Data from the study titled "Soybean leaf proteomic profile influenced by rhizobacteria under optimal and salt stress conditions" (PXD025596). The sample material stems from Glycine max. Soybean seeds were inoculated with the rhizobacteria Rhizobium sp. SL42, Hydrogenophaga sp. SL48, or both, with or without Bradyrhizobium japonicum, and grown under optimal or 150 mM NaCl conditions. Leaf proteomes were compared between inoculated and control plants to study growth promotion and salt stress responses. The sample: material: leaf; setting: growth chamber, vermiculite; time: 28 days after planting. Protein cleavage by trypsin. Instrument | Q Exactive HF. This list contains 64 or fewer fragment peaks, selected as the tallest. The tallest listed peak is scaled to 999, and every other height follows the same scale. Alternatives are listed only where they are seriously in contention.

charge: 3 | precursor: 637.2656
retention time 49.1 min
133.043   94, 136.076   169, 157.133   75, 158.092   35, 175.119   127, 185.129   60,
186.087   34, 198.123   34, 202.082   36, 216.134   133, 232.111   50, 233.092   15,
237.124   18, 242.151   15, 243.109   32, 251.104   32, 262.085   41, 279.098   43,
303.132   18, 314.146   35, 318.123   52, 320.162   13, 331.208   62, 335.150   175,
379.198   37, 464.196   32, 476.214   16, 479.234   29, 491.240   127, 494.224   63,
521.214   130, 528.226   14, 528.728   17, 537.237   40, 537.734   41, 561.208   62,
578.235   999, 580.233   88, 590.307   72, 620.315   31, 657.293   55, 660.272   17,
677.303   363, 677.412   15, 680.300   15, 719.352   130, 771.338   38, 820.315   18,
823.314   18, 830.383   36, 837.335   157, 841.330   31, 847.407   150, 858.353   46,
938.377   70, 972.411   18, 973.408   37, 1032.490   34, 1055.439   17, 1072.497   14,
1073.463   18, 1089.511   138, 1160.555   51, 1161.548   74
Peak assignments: y1 +R = 175.119, y2 +C[+57.0215] = 335.150, y3 +E = 464.196, y4 +G = 521.214, y5 +G = 578.235, y6 +V = 677.303, y7 +C[+57.0215] = 837.335, y8 +T = 938.377, b2 +SK = 216.134, b3 +Y = 379.198, b4 +D = 494.224, b5 +Y = 657.293, b6 +N = 771.338, b7 +S = 858.353, b8 +N = 972.411, b9 +T = 1073.463, b9++ = 537.237, y1-NH3 = 158.092, y2-NH3 = 318.123, y5-NH3 = 561.208, y6-NH3 = 660.272, y7-NH3 = 820.315, b2-H2O = 198.123, b4-H2O = 476.214, b7-NH3 = 841.330, b9-H2O = 1055.439, b9-H2O++ = 528.226, internal NS = 202.082, internal YD-CO = 251.104, internal TC[+57.0215] = 262.085, internal YD = 279.098, internal SNT = 303.132, Imm-C(cam) = 133.043, Imm-Y = 136.076, b9-H2O++ 13C = 528.728, b9++ 13C = 537.734
Rank 1: SKYDYNSNTC[+57.0215]VGGEC[+57.0215]R (0.99)
Chemical formula: C76H116N24O30S2
Precursor mass error: +1.0 ppm
Share of listed intensity explained: 69%
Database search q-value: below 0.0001
Source protein: Pathosis-related protein 1 (PR1-8, K7M9X3)
Neutral mass: 1908.775 Da
Further peaks fit a co-eluting peptide: IAGGQQEVC[+57.0215]GVR (2+, m/z 637.32): b2 = 185.129, b3 = 242.151, y3 = 331.208, y4 = 491.240, y5 = 590.307, y6 = 719.352, y7 = 847.407, y9 = 1032.490, y10 = 1089.511, y11 = 1160.555